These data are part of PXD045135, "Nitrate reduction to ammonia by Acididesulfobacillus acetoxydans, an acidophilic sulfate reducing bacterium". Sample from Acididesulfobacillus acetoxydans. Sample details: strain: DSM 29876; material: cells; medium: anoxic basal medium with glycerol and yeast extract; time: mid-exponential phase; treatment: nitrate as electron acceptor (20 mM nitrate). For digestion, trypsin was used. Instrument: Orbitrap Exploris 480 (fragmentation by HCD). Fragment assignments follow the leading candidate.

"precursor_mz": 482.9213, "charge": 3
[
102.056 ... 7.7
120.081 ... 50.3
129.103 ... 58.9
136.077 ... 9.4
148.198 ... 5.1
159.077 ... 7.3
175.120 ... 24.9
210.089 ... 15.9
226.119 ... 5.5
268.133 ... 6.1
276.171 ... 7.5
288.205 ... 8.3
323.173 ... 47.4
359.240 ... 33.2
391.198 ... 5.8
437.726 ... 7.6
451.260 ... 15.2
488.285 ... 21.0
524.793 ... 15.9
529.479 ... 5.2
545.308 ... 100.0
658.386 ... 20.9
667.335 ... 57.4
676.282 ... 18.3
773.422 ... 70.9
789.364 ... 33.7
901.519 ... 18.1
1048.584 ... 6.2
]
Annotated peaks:
m/z 175.120: y1 +R
m/z 288.205: y2 +L
m/z 359.240: y3 +A
m/z 488.285: y4 +E
m/z 545.308: y5 +G
m/z 658.386: y6 +I
m/z 773.422: y7 +D
m/z 901.519: y8 +K
m/z 451.260: y8^2
m/z 1048.584: y9 +F
m/z 524.793: y9^2
m/z 667.335: y12^2 +N(-17.03)GM
m/z 268.133: b3 +IN(-17.03)G
m/z 789.364: b7
m/z 276.171: FK internal
m/z 391.198: FKD internal
m/z 102.056: imm E
m/z 120.081: imm F
Possible peptides:
1. IN(-17.03)GMFKDIGEALR, 75%